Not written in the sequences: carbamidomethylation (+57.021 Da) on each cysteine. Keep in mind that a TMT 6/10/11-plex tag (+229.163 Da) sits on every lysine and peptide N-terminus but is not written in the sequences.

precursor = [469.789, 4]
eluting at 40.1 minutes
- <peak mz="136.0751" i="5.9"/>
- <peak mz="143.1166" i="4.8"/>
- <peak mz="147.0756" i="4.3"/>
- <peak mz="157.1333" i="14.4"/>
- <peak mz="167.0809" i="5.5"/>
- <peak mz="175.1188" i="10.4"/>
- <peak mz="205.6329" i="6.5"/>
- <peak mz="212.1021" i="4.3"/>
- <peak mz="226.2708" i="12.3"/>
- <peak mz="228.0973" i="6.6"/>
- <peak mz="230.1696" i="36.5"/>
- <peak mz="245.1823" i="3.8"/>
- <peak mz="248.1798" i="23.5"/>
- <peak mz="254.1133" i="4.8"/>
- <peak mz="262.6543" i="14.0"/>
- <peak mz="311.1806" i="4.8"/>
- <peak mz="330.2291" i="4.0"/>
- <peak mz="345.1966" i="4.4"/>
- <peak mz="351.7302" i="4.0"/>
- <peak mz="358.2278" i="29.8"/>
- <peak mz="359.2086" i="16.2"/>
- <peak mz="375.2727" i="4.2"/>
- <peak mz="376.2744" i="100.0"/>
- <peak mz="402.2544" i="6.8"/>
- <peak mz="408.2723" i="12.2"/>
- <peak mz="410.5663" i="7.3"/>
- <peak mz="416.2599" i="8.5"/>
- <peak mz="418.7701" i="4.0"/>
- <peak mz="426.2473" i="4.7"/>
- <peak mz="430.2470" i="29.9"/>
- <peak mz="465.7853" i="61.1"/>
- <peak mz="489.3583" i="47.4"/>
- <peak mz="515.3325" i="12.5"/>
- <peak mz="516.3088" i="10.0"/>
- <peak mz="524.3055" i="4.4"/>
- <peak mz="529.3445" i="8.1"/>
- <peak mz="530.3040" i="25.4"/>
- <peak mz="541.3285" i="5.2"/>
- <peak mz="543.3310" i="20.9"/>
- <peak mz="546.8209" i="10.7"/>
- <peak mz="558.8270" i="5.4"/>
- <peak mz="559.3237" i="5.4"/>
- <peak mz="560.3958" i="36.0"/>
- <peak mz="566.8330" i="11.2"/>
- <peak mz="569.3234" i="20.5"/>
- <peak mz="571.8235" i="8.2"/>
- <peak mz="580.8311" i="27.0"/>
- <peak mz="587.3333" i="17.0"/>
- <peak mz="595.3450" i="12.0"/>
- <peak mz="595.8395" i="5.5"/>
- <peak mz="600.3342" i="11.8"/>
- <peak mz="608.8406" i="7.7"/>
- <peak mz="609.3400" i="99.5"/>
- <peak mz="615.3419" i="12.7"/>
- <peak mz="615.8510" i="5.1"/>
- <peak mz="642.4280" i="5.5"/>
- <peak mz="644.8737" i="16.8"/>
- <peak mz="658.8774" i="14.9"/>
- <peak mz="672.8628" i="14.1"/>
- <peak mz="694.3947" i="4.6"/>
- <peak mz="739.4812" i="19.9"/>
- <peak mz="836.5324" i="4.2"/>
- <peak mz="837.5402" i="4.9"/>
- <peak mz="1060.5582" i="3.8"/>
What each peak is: y1 (376.2744), y2 (489.3583), y2 2+ (245.1823), y3 (560.3958), b1 (345.1966), b2 2+ (351.7302), b3 2+ (408.2723), b4 2+ (465.7853), b5 2+ (530.3040), b6 2+ (580.8311), b7 2+ (609.3400), b8 2+ (658.8774), b9 2+ (694.3947), b6-H2O 2+ (571.8235), b7-H2O 2+ (600.3342), intact tag (230.1696)
Possible peptides:
* DKLDETGVALK: high, 99%
Modified residues: only the fixed ones | Intensity explained: 51% | Cleavages seen: 10 of 10 | Measured neutral mass: 1875.127 Da | Order not shown by the fragments: none

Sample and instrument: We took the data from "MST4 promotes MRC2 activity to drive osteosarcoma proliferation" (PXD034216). In terms of species, the sample is from Homo sapiens. The sample: strain: SaOS-2; material: osteosarcoma cells; tmt mix: MST4 overexpression and empty vector control, three replicates each. Digestion protease: trypsin. The spectra come from Orbitrap Fusion, and fragmentation was by HCD.